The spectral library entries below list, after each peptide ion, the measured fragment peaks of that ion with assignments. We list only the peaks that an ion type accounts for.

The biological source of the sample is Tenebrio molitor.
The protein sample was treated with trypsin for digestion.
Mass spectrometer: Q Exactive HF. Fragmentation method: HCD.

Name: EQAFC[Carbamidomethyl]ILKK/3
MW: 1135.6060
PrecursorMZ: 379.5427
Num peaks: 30
120.081 100 immonium F
129.102 55 y1-18
130.086 17 y1-17
133.043 21 immonium C(cam)
147.113 24 y1
191.118 39 internal AF-28
219.113 8 internal AF
240.098 29 b2-18
242.186 20 internal LK
246.127 14 internal C[Carbamidomethyl]I-28
257.197 7 y2-18
274.120 19 internal C[Carbamidomethyl]I
275.208 23 y2
280.110 2 internal FC[Carbamidomethyl]-28
308.107 10 internal FC[Carbamidomethyl]
311.136 8 b3-18
322.694 4 y5-17^2
331.208 15 y5^2
347.171 3 internal QAF
387.208 8 internal C[Carbamidomethyl]IL
388.291 24 y3
404.741 22 y6^2
421.190 7 internal FC[Carbamidomethyl]I
440.258 9 y7^2
458.201 4 b4-18
495.776 15 y8-17^2
501.376 21 y4
644.380 4 y5-17
661.407 41 y5
808.469 7 y6
Confidence in the match: secure

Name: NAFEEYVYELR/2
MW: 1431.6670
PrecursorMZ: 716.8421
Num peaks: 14
120.081 100 immonium F
136.076 22 immonium Y
158.092 54 a2
175.119 28 y1
186.088 32 b2
288.203 24 y2
333.155 24 b3
580.310 23 y4
679.379 18 y5
824.435 10 y6-18
842.440 31 y6
971.483 32 y7
1100.526 35 y8
1247.594 25 y9
Confidence in the match: secure

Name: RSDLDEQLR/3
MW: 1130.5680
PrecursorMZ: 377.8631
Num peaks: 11
158.092 9 y1-17
175.119 52 y1
288.204 23 y2
359.167 100 b3
399.233 11 y3-17
416.262 26 y3
472.251 28 b4
527.294 13 y4-18
545.304 24 y4
587.279 33 b5
660.334 11 y5
Confidence in the match: secure

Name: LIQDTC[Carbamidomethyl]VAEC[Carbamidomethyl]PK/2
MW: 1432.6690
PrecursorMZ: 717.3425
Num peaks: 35
129.102 6 y1-18
133.043 9 immonium C(cam)
147.113 8 y1
199.180 100 a2
201.088 6 internal AE
216.097 3 internal QD-28
226.155 6 y2-18
227.175 24 b2
242.149 7 internal IQ
244.093 18 internal QD
244.165 33 y2
262.085 3 internal TC[Carbamidomethyl]
327.130 10 internal QDT-18
345.140 7 internal QDT
355.233 7 b3
357.178 4 internal IQD
361.116 4 internal AEC[Carbamidomethyl]
377.109 3 internal DTC[Carbamidomethyl]
386.183 4 y3-18
387.169 4 y3-17
404.196 39 y3
432.189 4 y7^2
476.178 4 internal DTC[Carbamidomethyl]V
515.230 5 y4-18
533.239 19 y4
595.252 38 y10-18^2
604.275 59 y5
703.346 28 y6
863.375 25 y7
964.424 34 y8
1061.439 6 y9-18
1079.451 43 y9
1189.493 7 y10-18
1190.483 23 y10-17
1207.508 35 y10
Confidence in the match: secure

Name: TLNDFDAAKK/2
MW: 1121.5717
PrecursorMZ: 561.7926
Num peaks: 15
120.081 20 immonium F
129.103 81 y1-18
130.087 18 y1-17
147.113 32 y1
187.144 100 a2
197.128 5 b2-18
215.139 20 b2
258.145 6 y5-17^2
275.208 8 y2
346.246 5 y3
417.283 8 y4
553.281 5 p-17^2
794.407 10 y7
891.427 10 y8-17
908.449 42 y8
Confidence in the match: secure